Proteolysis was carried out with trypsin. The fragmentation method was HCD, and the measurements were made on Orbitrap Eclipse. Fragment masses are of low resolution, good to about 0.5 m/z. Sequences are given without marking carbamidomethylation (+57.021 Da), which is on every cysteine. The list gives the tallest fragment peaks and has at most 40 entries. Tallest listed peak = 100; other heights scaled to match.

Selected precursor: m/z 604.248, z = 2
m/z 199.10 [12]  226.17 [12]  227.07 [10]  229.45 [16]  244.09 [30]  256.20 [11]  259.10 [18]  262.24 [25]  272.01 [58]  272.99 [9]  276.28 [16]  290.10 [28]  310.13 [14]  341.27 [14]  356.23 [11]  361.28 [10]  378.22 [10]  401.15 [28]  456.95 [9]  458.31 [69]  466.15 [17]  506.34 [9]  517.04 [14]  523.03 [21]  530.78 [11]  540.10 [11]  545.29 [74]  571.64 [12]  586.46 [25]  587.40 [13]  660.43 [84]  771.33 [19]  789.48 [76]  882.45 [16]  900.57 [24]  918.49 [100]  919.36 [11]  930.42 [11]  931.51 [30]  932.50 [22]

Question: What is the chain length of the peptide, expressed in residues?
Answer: 10 residues in total.

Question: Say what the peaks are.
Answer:
y2 +SR	262.24
y3 +V	361.28
y4 +P	458.31
y5 +S	545.29
y6 +D	660.43
y7 +E	789.48
y8 +E	918.49
b2 +EC	290.10
b3-H2O	401.15
y8 M+1	919.36

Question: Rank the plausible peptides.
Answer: ECEEDSPVSR
Probability: 99%

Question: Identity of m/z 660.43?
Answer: Assignment for m/z 660.43: y6, i.e. the last 6 residues (DSPVSR), charge 1+.

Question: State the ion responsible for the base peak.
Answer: mz=918.49; ion=y8; description=the last 8 residues (EEDSPVSR), charge 1+

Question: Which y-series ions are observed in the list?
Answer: y2, y3, y4, y5, y6, y7 and y8.

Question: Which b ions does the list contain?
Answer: b2.